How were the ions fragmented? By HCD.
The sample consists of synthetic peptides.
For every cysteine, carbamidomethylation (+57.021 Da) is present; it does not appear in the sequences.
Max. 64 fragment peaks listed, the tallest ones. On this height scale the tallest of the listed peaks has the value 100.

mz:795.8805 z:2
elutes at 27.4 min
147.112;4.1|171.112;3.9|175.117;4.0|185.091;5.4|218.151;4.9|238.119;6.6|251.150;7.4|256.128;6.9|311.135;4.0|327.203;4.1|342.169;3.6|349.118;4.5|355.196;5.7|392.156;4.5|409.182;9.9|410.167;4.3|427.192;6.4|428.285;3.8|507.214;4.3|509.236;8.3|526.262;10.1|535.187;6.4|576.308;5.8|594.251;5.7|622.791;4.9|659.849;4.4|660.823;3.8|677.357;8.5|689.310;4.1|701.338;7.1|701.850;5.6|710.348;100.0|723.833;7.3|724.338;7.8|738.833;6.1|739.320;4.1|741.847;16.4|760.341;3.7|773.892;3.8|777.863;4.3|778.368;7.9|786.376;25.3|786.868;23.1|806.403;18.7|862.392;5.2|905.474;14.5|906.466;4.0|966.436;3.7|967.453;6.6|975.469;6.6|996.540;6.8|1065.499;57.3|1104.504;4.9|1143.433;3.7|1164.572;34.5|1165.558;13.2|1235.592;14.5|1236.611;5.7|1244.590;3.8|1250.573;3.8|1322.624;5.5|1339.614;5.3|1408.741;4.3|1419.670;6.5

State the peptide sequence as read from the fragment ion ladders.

The neutral mass is 1589.746 Da for the 2+ precursor at m/z 795.8805.

y series, C-terminal residue first, counted from water plus a proton (19.018):
y1 175.117: +156.099 = R
y(n) 576.308: +401.191 = an unassigned stretch
y(n) 677.357: +101.049 = T
y(n) 806.403: +129.046 = E
y(n) 905.474: +99.071 = V
y(n) 1065.499: +160.025 = C(+57.02)
y(n) 1164.572: +99.073 = V
y(n) 1235.592: +71.020 = A
y(n) 1322.624: +87.032 = S
y(n) 1419.670: +97.046 = P
From the end of the y ladder to the whole peptide (MH+): 171.08 = perhaps G + N (order unknown)

b series | from N-terminus | start H+ (1.007):
b(n) 427.192: +426.185 = an unassigned stretch
b(n) 526.262: +99.070 = V

Result: [171.08]PSAVCVET[401.191]R, incomplete where a mass is shown.

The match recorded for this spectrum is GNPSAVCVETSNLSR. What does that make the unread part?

171.08 Da is GN, whose residues add up to 171.064.
401.191 Da is SNLS, whose residues add up to 401.191.
The whole peptide comes to 1589.747 Da, against 1589.746 measured.

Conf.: 0.99
Matched peaks:
y13²⁺ 710.348
y9 1065.499
y10 1164.572
prec-H2O²⁺ 786.868
y7 806.403
y11 1235.592
y8 905.474
b6 526.262
b5-H2O 409.182
y6 677.357
b6-NH3 509.236
y13-H2O²⁺ 701.338
int(PSA) 256.128
int(PSA-H2O) 238.119
y13 1419.670
b5 427.192
y5 576.308
int(PSAV) 355.196
y12 1322.624
int(PS) 185.091
b5-NH3 410.167
y1 175.117
int(AV) 171.112